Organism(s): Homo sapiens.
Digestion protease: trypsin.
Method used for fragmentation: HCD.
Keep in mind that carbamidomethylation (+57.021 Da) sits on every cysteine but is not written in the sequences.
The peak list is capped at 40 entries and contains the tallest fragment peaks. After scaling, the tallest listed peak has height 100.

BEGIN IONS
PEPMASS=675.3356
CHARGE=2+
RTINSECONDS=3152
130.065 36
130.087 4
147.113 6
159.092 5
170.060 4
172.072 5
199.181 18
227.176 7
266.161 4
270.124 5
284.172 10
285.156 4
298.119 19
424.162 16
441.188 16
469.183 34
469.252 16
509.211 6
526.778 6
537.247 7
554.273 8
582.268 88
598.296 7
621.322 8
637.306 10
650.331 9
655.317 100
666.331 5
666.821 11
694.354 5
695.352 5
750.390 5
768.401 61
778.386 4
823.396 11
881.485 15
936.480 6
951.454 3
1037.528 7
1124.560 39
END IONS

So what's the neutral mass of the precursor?
Using (m/z − 1.00728) × 2, the mass is 1348.657 Da.

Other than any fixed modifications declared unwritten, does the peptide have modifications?
Yes. To be listed: cyclisation to pyroglutamate on the N-terminus.

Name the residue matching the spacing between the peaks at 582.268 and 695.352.
Gap 113.084: leucine or isoleucine (L/I), residue mass 113.084.

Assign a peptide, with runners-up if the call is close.
[Gln->pyro-Glu]-QWGNLLGEGQHK, 99%

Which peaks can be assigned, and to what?
y1-NH3 130.087 | y1 147.113 | immonium W 159.092 | internal GN 172.072 | y2-H2O 266.161 | a2 270.124 | y2 284.172 | internal GNL 285.156 | b2 298.119 | a4 441.188 | b4 469.183 | y4 469.252 | y10²⁺ 526.778 | a5 554.273 | b5 582.268 | y5 598.296 | y6-H2O 637.306 | y6 655.317 | parent-H2O²⁺ 666.331 | parent-NH3²⁺ 666.821 | b6 695.352 | y7-H2O 750.390 | y7 768.401 | y8 881.485
Probably co-isolated: LISTLENLYER/2 at m/z 675.87, with b2 227.176 | y5 694.354 | y6 823.396 | y7 936.480 | y8 1037.528 | y9 1124.560